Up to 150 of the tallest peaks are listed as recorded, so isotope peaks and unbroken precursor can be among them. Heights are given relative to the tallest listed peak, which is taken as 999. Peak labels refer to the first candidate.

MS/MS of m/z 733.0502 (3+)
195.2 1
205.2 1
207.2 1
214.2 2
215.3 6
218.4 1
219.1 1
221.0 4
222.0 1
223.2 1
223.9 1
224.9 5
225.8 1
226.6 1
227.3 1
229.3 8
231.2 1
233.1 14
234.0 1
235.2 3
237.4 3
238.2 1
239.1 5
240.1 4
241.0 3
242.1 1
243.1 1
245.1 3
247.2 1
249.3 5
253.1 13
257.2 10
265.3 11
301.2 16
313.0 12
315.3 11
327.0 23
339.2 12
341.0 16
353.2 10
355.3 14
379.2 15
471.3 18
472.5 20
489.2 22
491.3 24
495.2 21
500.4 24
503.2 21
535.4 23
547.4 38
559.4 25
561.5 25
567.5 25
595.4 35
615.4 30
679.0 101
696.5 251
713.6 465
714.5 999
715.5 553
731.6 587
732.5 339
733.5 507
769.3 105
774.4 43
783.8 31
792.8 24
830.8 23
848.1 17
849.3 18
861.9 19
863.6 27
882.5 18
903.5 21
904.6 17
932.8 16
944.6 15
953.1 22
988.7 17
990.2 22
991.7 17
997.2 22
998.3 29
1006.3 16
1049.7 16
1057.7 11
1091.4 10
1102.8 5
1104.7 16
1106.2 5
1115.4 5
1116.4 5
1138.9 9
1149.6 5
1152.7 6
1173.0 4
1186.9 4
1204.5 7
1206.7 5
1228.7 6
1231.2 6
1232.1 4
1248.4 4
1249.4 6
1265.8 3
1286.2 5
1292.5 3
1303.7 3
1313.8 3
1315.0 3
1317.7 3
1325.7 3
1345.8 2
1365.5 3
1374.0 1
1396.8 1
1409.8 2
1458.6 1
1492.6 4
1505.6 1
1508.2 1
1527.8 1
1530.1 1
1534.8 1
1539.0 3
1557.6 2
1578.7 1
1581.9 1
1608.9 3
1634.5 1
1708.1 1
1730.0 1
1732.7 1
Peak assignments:
769.3  y7+
998.3  y9+ +ND
696.5  y13++
714.5  b13++
953.1  b17++
Candidate sequences:
  VHLDIQVGEHANDYAEIAAK[Label:2H(4)] (90%)
Molecular formula: C96H145[2H]4N27O32
Monoisotopic mass: 2196.1113 Da
Matched intensity: 27%
Bond coverage: 4 of 19
Protein's organism: Homo sapiens
Precursor neutral mass: 2196.129 Da
Residues the ladder does not order: V1-V7, G8-A11, N12-D13, Y14-I17, A18-K20

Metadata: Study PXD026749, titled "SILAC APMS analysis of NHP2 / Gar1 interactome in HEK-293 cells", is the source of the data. Sample organism: Homo sapiens. Conditions of this sample: strain: HEK293 Flp-In T-REx; material: GFP-Trap immunoprecipitate from whole-cell extract; treatment: doxycycline induction of GFP-tagged bait; time: 3 h induction; extract: SDS-PAGE gel slices, in-gel trypsin digest; mixed silac conditions: parental control cells (light), GFP-NHP2 (medium), GFP-GAR1 (heavy). Peptides were produced with trypsin as the protease. For these measurements the instrument was LTQ Orbitrap Elite. MS2 resolution: low (0.5 m/z tolerance).